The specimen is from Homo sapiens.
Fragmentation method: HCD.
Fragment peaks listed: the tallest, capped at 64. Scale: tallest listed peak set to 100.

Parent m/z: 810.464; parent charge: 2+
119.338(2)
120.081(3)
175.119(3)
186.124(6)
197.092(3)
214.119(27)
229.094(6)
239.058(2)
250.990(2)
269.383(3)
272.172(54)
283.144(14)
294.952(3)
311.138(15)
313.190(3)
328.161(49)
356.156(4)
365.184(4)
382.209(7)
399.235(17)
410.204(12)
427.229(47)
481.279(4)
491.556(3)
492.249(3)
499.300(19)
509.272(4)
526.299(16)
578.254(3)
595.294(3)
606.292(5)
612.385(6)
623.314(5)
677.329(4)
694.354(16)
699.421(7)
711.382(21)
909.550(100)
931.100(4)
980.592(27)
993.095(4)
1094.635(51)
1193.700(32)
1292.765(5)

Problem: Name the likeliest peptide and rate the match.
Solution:
* VNNVVNAPLSINIPR, 99%

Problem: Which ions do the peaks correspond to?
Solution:
175.119 y1
186.124 a2
197.092 b2-NH3
214.119 b2
229.094 internal NN
272.172 y2
311.138 b3-NH3
313.190 internal NVV
328.161 b3
382.209 internal VNAP
399.235 a4
410.204 b4-NH3
427.229 b4
499.300 y4
509.272 b5-NH3
526.299 b5
612.385 y5
623.314 b6-NH3
694.354 b7-NH3
699.421 y6
711.382 b7
909.550 y8
980.592 y9
1094.635 y10
1193.700 y11
1292.765 y12